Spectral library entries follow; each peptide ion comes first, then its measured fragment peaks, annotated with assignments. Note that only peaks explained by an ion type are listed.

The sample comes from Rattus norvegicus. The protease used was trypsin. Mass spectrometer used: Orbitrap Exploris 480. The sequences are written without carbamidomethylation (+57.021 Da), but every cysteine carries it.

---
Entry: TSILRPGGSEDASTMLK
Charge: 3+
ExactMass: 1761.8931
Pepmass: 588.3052
ms2:
  - [129.10, 100, "y1-H2O+"]
  - [147.11, 40, "y1+"]
  - [161.09, 58, "a2+"]
  - [189.09, 35, "b2+"]
  - [260.20, 23, "y2+"]
  - [284.16, 11, "b3-H2O+"]
  - [383.28, 6, "int ILR"]
  - [391.24, 9, "y3+"]
  - [470.31, 5, "int SILR"]
  - [492.29, 5, "y4+"]
  - [543.20, 3, "int PGGSED"]
  - [571.36, 5, "b5+"]
  - [579.32, 9, "y5+"]
  - [765.38, 12, "y7+"]
  - [1184.59, 6, "b12+"]
  - [1192.55, 15, "y12+"]
  - [1271.62, 4, "b13+"]
  - [1461.74, 45, "y14+"]
  - [1574.82, 44, "y15+"]
  - [1661.85, 24, "y16+"]
Match probability: 0.99